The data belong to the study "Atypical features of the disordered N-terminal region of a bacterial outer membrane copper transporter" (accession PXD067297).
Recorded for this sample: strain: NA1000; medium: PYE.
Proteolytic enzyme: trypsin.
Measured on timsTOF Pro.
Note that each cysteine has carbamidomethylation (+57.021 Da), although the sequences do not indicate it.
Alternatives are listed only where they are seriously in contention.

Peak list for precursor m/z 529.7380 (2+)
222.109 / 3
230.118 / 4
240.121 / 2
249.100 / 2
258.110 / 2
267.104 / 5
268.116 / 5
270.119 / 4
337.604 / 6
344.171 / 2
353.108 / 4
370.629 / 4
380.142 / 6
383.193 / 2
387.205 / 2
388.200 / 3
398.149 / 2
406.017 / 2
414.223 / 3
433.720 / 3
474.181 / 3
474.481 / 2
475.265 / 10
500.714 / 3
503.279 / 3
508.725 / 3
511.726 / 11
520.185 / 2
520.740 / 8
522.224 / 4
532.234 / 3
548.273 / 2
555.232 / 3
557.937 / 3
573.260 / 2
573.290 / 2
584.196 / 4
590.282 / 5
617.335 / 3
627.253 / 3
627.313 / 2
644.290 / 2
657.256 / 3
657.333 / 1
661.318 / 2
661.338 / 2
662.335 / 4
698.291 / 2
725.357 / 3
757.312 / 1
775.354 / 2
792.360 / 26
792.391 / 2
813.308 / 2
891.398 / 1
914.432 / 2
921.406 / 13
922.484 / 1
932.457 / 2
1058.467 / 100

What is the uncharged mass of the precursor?
In daltons, 1057.461, from (m/z − 1.00728) × 2.

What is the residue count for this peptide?
The peptide is 10 residues long.

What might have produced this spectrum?
HEMADASAAR
P(correct): 0.99
Close rivals: -

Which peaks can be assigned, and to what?
249.100: b2-H2O
267.104: b2
380.142: b3-H2O
387.205: y4-NH3
398.149: b3
475.265: y5
520.740: prec-H2O 2+
573.260: y6-NH3
584.196: b5
590.282: y6
644.290: y7-NH3
661.318: y7
775.354: y8-NH3
792.360: y8
813.308: b8
921.406: y9

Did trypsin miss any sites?
The peptide contains none.

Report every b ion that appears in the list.
b2, b3, b5 and b8.